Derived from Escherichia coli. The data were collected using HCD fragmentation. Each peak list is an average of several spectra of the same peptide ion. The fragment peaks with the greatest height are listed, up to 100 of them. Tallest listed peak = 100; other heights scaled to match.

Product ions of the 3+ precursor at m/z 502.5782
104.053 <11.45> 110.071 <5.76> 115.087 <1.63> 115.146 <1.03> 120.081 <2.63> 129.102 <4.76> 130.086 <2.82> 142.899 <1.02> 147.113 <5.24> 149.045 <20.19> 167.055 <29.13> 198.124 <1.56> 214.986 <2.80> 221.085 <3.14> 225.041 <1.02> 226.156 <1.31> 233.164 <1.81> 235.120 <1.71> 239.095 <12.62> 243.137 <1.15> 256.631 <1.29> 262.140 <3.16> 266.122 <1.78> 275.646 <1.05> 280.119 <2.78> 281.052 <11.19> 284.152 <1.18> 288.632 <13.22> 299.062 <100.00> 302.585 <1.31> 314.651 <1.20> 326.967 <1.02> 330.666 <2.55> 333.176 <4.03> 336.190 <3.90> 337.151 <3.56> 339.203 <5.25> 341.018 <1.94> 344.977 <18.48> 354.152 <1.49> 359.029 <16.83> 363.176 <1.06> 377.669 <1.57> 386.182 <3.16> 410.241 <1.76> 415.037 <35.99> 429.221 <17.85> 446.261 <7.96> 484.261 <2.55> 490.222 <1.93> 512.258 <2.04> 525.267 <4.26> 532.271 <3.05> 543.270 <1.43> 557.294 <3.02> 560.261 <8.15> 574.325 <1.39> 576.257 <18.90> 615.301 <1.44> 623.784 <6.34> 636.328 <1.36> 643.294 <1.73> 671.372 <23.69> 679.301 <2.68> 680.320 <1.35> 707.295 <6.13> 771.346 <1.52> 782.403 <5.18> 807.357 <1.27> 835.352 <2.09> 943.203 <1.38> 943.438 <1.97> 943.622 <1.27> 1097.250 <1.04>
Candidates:
1. RTGNM[Oxidation]MQPQLADK	fair, 80%
2. RTGNMM[Oxidation]QPQLADK	speculative, 20%
Source protein: Valine--tRNA ligase (valS, P07118)
Organism: Escherichia coli
Matched peaks (first sequence): M immonium at 104.05; y1-H2O at 129.10; y1-NH3 at 130.09; y1 at 147.11; y2 at 262.14; b5-NH3(2+) at 280.12; b5(2+) at 288.63; y3 at 333.18; y6(2+) at 336.19; internal PQL at 339.20; b6(2+) at 354.15; internal PQLA at 410.24; b4 at 429.22; y4 at 446.26; b5-CH4SO at 512.26; internal PQLAD at 525.27; y5-NH3 at 557.29; y5 at 574.33; b5 at 576.26; b6-CH4SO at 643.29; y6 at 671.37; a6 at 679.30; b6 at 707.30; b7-CH4SO at 771.35; y7-NH3 at 782.40; a7 at 807.36; b7 at 835.35